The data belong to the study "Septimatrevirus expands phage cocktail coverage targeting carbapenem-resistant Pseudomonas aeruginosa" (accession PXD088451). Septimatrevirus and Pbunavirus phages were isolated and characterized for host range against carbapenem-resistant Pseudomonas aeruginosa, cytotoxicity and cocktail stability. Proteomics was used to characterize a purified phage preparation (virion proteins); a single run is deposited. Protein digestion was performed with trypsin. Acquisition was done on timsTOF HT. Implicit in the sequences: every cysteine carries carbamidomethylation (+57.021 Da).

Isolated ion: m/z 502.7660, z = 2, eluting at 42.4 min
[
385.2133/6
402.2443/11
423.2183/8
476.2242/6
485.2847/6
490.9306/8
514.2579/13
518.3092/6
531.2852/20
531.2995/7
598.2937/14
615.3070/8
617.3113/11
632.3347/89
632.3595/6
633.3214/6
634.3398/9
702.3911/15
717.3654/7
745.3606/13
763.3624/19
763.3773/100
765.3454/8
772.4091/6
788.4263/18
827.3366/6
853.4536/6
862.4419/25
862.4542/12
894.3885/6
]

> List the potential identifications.
#1 AAVMTELNR - 99%

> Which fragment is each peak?
y3+ at 402.2443, y4-NH3+ at 514.2579, y4+ at 531.2852, y5-NH3+ at 615.3070, y5+ at 632.3347, y6-H2O+ at 745.3606, y6+ at 763.3773, y7+ at 862.4419

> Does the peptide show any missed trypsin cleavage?
There are none.

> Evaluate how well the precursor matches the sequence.
With a calculated m/z of 502.7633, the error comes to +5.4 ppm.

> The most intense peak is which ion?
m/z 763.3773 is assigned as y6+, that is, the last 6 residues (MTELNR), charge 1+.

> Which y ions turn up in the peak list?
y3, y4, y5, y6 and y7.